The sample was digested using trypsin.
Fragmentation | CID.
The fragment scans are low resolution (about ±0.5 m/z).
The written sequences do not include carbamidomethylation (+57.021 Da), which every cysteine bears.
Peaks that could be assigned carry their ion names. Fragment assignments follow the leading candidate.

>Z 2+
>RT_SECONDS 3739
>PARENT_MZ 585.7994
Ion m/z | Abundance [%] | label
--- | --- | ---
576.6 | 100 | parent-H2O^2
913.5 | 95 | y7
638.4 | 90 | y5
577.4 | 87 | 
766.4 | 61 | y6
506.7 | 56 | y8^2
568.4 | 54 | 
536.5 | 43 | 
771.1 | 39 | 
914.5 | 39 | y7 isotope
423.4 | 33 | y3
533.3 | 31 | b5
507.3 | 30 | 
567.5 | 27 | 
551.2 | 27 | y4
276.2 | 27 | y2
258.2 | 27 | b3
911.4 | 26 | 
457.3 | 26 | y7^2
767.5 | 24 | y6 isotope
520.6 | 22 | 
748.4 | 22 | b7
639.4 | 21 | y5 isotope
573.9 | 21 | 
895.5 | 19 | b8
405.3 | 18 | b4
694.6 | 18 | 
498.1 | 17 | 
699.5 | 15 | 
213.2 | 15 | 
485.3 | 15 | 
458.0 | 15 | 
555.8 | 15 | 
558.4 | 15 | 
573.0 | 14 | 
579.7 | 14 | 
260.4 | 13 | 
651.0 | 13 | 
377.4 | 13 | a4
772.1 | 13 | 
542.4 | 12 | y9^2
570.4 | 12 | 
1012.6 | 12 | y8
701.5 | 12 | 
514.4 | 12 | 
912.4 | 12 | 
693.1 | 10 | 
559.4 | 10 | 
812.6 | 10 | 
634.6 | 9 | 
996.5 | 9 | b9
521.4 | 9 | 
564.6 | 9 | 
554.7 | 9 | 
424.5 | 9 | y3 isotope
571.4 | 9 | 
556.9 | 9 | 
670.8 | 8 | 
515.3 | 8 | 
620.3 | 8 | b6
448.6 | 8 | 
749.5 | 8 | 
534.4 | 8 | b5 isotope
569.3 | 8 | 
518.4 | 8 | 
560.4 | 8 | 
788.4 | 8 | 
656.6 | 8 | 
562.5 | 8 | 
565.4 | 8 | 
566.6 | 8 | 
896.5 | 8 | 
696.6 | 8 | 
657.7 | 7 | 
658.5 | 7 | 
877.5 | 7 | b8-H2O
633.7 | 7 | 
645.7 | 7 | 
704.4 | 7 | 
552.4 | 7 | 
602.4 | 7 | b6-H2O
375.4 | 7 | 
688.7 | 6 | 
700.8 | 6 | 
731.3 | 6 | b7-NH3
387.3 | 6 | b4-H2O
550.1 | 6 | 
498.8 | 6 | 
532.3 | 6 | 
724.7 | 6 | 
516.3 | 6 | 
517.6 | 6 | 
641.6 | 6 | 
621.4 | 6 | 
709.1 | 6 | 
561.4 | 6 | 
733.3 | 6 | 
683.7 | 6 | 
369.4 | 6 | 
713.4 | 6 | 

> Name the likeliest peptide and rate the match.
SAVFQSQFTR (very strong, 99%)